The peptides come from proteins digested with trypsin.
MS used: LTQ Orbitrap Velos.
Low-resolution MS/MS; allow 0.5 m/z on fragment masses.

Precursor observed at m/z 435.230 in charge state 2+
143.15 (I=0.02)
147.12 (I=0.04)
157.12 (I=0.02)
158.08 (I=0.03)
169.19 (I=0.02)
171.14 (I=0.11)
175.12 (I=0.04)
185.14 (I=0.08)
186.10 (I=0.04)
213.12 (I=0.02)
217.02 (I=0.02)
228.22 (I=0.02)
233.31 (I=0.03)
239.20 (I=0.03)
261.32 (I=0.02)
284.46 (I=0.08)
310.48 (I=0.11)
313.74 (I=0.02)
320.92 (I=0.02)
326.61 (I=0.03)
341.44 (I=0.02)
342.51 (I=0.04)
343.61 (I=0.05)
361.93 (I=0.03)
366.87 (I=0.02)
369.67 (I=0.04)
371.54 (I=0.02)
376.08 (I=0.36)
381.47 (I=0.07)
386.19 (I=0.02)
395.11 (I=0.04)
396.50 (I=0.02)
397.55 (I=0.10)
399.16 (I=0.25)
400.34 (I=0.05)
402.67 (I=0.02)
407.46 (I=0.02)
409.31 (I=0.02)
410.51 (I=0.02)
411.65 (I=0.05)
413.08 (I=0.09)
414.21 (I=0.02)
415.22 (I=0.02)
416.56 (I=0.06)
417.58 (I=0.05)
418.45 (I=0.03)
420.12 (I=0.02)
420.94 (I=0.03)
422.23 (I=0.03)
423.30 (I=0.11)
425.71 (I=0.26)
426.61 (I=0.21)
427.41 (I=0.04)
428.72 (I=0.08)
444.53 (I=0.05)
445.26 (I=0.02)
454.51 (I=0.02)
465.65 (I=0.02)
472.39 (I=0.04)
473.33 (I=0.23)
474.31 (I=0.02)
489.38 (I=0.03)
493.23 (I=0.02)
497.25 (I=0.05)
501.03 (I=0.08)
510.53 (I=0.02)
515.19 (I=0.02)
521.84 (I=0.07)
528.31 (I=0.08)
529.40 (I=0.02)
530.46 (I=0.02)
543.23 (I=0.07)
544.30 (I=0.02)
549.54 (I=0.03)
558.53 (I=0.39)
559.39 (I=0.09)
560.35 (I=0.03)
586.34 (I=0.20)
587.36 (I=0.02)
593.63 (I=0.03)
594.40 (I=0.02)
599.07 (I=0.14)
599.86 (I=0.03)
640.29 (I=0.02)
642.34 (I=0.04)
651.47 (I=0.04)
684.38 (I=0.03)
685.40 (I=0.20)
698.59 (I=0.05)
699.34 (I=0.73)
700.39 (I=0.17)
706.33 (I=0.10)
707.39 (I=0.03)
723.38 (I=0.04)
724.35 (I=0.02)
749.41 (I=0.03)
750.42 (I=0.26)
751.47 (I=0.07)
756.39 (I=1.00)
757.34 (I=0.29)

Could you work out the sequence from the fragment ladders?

With m/z 435.230 and charge 2+, the precursor has a neutral mass of 868.445 Da.

The y series goes from the C-terminus, and its starting value is water plus a proton (19.018):
y1 147.12: +128.10 = K/Q
y(n) 528.31: +381.19 = a gap, left open
y(n) 642.34: +114.03 = N
y(n) 699.34: +57.00 = G
y(n) 756.39: +57.05 = G
Remaining mass between the last y ion and MH+: 113.06 = L/I

b series (read from the N-terminus; start 1.007, a proton):
b2 171.14: +170.13 = a gap that may be A + V, or G + L/I (this step gives no order)
b(n) 489.38: +318.24 = a gap, left open
b(n) 723.38: +234.00 = a gap that may be A + Y, or F + S, or H + P, or M(+15.99) + S (this step gives no order)
How far from the last b ion to MH+ minus water? 128.06 = K/Q

The complement of y 528.31 lies 147.23 from b 489.38: F

Together the steps give LGGNF[gap 234.00](K/Q), with each open stretch written as its mass. Each L may be isoleucine.

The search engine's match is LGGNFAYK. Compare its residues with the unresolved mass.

234.00 = AY (calculated 234.100)
Its calculated mass is 868.444 Da, and the precursor gives 868.445.

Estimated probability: 0.99
What each peak is: a(2) = 143.15 | y(1) = 147.12 | b(2) = 171.14 | b(5) = 489.38 | y(4) = 528.31 | y(4) M+1 = 529.40 | b(6)-NH3 = 543.23 | b(6)-NH3 M+1 = 544.30 | y(5) = 642.34 | y(6) = 699.34 | y(6) M+1 = 700.39 | b(7)-NH3 = 706.33 | b(7)-NH3 M+1 = 707.39 | b(7) = 723.38 | b(7) M+1 = 724.35 | y(7) = 756.39 | y(7) M+1 = 757.34